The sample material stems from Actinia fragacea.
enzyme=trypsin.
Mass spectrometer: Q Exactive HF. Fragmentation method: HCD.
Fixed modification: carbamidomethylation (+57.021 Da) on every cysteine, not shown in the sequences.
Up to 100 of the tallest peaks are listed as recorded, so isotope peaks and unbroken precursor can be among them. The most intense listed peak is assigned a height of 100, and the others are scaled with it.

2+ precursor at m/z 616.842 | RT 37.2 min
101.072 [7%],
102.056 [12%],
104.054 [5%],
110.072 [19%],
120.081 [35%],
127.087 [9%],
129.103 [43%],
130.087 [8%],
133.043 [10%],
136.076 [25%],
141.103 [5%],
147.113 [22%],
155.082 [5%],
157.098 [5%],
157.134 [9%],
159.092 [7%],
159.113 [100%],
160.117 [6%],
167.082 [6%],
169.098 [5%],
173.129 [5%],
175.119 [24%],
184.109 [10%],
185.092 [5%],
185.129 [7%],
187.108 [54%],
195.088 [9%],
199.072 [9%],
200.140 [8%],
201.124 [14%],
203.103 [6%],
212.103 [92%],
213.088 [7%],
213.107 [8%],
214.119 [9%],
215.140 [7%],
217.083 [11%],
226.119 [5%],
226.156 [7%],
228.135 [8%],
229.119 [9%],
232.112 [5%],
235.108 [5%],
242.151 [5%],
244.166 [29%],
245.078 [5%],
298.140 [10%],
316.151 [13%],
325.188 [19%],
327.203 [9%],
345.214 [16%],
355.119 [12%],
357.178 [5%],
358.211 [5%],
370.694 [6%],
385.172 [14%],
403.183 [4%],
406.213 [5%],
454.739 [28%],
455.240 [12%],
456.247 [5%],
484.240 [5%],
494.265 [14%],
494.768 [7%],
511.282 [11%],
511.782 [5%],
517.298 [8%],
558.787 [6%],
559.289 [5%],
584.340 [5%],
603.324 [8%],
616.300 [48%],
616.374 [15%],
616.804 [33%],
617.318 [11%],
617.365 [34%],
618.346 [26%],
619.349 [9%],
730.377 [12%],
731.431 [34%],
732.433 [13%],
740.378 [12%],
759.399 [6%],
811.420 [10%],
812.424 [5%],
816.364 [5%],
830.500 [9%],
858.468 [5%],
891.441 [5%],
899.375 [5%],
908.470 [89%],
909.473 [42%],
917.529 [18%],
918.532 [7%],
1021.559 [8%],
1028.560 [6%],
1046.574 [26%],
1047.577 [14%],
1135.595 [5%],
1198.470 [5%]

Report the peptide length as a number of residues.
Length: 12 residues.

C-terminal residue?
That is lysine (K).

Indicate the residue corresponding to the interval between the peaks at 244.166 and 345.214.
Between the peaks lies a gap of 101.048, matching threonine (T), for which the residue mass is 101.048.

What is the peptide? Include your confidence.
SVESVITTATPK
ID confidence: 99%
Alternative assignments: none

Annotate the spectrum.
a(2) at 159.113, b(2) at 187.108, y(1)-H2O at 129.103, y(7) at 731.431, y(2) at 244.166, y(10) at 1046.574, y(1) at 147.113, y(9) at 917.529, y(3) at 345.214, b(4)-H2O at 385.172, y(10) M+1 at 1047.577, y(7) M+1 at 732.433, b(3) at 316.151, imm. E at 102.056, b(3)-H2O at 298.140, y(8) at 830.500, y(3)-H2O at 327.203, y(1)-NH3 at 130.087, y(5) at 517.298, y(9) M+1 at 918.532, y(2)-H2O at 226.156, y(10)-H2O at 1028.560, a(2) M+1 at 160.117, b(5)-H2O at 484.240, b(2)-H2O at 169.098, b(4) at 403.183